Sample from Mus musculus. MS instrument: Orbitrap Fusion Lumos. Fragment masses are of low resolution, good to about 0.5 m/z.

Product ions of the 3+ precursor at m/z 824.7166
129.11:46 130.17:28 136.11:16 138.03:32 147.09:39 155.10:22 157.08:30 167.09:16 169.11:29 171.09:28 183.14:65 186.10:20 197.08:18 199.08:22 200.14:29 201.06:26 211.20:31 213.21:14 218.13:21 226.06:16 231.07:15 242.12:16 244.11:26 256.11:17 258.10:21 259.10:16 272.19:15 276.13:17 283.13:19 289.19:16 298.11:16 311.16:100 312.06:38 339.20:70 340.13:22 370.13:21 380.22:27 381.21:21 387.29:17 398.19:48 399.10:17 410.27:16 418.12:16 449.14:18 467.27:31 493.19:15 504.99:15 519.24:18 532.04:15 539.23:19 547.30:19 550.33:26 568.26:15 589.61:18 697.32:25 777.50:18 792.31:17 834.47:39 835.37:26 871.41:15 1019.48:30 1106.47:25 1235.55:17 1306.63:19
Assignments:
- 147.09: y1
- 218.13: y2
- 289.19: y3
- 547.30: y5
- 777.50: y7
- 834.47: y8
- 1019.48: y10
- 1106.47: y11
- 1235.55: y12
- 1306.63: y13
- 183.14: b2
- 311.16: b3
- 398.19: b4
- 129.11: y1-H2O
- 200.14: y2-H2O
- 272.19: y3-NH3
- 380.22: b4-H2O
- 467.27: b5-H2O
- 568.26: b6-H2O
- 697.32: b7-H2O
- 155.10: a2
- 283.13: a3
- 418.12: y4 or y8++
- 399.10: b4 isotope
- 835.37: y8 isotope
Top hit: (-17.03)-QAQSSTEIPLQAESGQGTEEEAAK, probability 99%
Mods: cyclisation to pyroglutamate on the N-terminus
Formula: C101H162N28O44
Precursor mass error: -0.8 ppm
Intensity explained: 47%
Source protein: A-kinase anchor protein 12 (Akap12, Q9WTQ5)
Position in protein: 231-254